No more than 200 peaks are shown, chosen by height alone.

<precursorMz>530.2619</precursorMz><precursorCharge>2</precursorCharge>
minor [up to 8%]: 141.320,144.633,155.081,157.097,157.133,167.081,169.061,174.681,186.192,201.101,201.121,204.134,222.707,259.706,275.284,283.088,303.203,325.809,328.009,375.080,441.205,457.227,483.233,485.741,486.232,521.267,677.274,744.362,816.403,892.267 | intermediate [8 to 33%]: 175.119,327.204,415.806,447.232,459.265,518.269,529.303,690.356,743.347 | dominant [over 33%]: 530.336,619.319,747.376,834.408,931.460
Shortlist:
1. AGPSGATAGASGR (0.99)
Modified residues: none; Chemical formula: C41H70N16O17; Calculated mass: 1058.5105 Da; Precursor error: -1.2 ppm; Intensity explained: 61%; Backbone bonds with an ion: 8 of 12; Source protein: Proline-rich protein 12 (PRR12, Q9ULL5)
Annotated peaks: 175.119: y1 | 447.232: y5 | 518.269: y6 | 619.319: y7 | 690.356: y8 | 747.376: y9 | 834.408: y10 | 931.460: y11 | 441.205: b6 | 816.403: y10-H2O | 457.227: y11-H2O(2+) | 485.741: y12-H2O(2+) | 486.232: y12-NH3(2+) | 155.081: int. GP

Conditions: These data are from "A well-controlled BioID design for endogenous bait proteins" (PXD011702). Species of origin: Homo sapiens. Recorded for this sample: strain: HCT116; material: cells; treatment: doxorubicin and biotin; dose: doxorubicin 1 µM; biotin 50 µM; time: 24 h; medium: McCoy's 5A with dialyzed FBS; extract: streptavidin enrichment of biotinylated proteins. Proteins were digested with trypsin. For these measurements the instrument was Q Exactive. The peak lists were processed by MaxQuant, which moves fragments of known charge to their 1+ m/z.